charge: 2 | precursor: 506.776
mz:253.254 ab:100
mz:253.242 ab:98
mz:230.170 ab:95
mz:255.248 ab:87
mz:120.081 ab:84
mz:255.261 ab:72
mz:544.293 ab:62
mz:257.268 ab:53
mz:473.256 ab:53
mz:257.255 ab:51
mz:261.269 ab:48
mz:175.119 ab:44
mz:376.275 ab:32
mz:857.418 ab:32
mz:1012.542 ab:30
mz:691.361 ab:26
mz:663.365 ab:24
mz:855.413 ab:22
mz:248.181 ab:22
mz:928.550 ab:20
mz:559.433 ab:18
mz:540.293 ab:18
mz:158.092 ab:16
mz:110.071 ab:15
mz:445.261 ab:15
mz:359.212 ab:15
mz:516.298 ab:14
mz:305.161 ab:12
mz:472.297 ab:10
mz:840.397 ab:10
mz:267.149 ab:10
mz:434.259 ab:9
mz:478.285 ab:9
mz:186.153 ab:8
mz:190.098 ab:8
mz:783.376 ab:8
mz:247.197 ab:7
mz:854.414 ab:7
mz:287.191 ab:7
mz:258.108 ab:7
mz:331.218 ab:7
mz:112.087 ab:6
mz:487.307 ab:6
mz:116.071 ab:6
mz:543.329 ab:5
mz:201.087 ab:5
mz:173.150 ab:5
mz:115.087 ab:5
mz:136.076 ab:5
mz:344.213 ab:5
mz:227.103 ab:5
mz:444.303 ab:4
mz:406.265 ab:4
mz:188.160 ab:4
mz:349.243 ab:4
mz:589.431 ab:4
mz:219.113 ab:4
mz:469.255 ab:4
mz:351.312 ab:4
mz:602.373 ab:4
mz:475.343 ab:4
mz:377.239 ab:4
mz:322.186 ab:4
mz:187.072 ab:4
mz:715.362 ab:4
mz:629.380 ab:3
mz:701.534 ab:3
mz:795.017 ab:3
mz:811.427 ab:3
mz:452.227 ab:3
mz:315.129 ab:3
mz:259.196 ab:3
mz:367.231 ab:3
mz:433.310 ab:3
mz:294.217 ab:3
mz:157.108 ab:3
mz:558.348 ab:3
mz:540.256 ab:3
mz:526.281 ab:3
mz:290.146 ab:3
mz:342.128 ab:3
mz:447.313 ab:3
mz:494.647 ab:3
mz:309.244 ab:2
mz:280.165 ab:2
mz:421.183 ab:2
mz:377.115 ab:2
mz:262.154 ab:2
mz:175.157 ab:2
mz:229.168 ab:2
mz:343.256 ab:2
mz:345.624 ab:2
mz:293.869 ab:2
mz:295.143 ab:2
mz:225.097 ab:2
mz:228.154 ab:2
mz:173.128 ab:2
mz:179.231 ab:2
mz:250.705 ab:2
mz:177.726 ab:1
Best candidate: [+229.1629]-GGEAFFR
Posterior probability: 99%
Mods: a TMT 6/10/11-plex tag on the N-terminus; Calculated monoisotopic mass: 1011.5341 Da; Intensity explained: 36%; Bonds covered: 6 of 6; Source protein: 2-oxoadipate dioxygenase/decarboxylase (KIW84_023640, A0A9D5BBF7); Protein positions: 65-71; Protein's organism: Pisum sativum; Measured neutral mass: 1011.537 Da
Matched peaks: 175.119 is y1; 322.186 is y2; 469.255 is y3; 540.293 is y4; 287.191 is b1; 344.213 is b2; 473.256 is b3; 544.293 is b4; 691.361 is b5; 157.108 is y1-H2O; 158.092 is y1-NH3; 305.161 is y2-NH3; 452.227 is y3-NH3; 526.281 is b4-H2O; 259.196 is a1; 445.261 is a3; 516.298 is a4; 663.365 is a5; 1012.542 is p; 258.108 is internal GEA; 112.087 is R-NH3 immonium; 120.081 is F immonium; 230.170 is tag ion

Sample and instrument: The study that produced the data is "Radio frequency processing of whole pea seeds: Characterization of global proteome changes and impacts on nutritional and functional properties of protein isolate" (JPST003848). Sample: Lathyrus oleraceus subsp. oleraceus. The protein sample was treated with trypsin for digestion. Analysis was carried out on Q Exactive.